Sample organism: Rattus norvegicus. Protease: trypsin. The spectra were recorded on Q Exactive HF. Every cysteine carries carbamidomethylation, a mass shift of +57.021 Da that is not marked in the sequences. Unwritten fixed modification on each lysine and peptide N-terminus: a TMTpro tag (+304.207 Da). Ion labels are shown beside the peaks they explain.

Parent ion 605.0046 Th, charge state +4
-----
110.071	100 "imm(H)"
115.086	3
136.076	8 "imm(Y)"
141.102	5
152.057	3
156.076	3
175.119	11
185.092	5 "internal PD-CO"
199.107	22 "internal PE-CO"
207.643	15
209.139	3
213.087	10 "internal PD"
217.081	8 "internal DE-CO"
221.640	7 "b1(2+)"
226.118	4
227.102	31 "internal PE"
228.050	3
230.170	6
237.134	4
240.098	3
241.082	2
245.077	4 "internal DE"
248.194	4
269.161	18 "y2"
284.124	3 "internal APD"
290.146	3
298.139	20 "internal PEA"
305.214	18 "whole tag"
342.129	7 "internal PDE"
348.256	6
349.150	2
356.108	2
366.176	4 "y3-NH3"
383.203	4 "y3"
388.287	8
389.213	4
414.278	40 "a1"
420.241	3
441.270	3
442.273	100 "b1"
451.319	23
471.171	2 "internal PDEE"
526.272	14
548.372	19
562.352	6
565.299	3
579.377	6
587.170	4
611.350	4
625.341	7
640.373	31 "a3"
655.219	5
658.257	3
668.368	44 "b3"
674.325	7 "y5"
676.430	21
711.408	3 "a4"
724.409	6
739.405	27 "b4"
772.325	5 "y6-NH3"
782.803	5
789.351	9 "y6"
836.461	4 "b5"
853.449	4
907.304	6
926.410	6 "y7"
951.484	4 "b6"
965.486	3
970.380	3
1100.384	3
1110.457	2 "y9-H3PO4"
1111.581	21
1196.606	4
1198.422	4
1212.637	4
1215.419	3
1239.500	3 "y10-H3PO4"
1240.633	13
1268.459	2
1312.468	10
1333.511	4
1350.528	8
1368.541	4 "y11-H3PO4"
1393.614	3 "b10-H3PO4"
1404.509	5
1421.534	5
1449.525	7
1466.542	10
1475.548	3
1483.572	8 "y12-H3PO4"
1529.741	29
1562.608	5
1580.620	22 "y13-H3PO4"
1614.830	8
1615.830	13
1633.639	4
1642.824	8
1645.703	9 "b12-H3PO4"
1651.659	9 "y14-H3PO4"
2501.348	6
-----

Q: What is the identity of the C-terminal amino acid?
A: Leucine or isoleucine, i.e. L/I.

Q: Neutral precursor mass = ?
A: From (m/z − 1.00728) × 4 we get 2415.989 Da.

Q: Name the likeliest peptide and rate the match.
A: HPEAPDEES[Phospho]DHDYQNHI
Posterior probability: 99%

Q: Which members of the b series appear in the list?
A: b1, b3, b4, b5 and b6.

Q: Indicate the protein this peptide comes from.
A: Low affinity immunoglobulin gamma Fc region receptor II (Fcgr2, Q63203), residues 269 to 285 (shared; other genes: 1).